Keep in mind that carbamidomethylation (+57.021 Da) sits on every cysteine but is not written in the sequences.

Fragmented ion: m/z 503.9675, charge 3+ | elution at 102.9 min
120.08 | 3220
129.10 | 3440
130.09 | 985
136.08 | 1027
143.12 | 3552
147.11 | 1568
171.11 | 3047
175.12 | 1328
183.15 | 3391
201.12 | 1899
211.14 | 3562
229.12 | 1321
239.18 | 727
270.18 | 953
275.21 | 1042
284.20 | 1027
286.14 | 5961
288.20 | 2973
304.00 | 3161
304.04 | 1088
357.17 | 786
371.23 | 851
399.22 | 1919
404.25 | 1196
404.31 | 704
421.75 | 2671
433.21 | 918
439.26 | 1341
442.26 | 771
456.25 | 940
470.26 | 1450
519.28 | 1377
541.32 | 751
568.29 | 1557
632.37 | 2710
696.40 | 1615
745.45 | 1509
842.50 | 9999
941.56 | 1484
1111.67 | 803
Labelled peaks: y1-H2O = 129.10; y1-NH3 = 130.09; a2 = 143.12; y1 = 147.11; b2 = 171.11; int PL-CO = 183.15; int DL-CO = 201.12; int PL = 211.14; int DL = 229.12; int GLV = 270.18; y2 = 275.21; int LGL = 284.20; b3 = 286.14; int ADLG = 357.17; a4 = 371.23; b4 = 399.22; y3 = 404.25; y7++ = 421.75; int PLLD = 439.26; b5 = 456.25; y4 = 519.28; y5 = 632.37; int PLLDEK = 696.40; y6 = 745.45; y7 = 842.50; y8 = 941.56; y10 = 1111.67
Top candidate: VADLGLVPLLDEKK [99%]
Monoisotopic mass: 1508.8814 Da | Bond coverage: 12 of 13 | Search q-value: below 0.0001 | Protein match: ATP-dependent zinc metalloprotease FtsH (ftsH_2, A0AAI8ML69) | Location: 94-107 | Taxon: Helicobacter cinaedi | Measured neutral mass: 1508.881 Da | Order taken from the database: V1-A2

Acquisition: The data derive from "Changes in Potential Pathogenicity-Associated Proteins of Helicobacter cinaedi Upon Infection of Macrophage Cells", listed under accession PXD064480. Sample from Helicobacter cinaedi CCUG 18818 = ATCC BAA-847. Recorded for this sample: strain: ATCC BAA-847. Protease: trypsin. What were the spectra measured on? Q Exactive HF.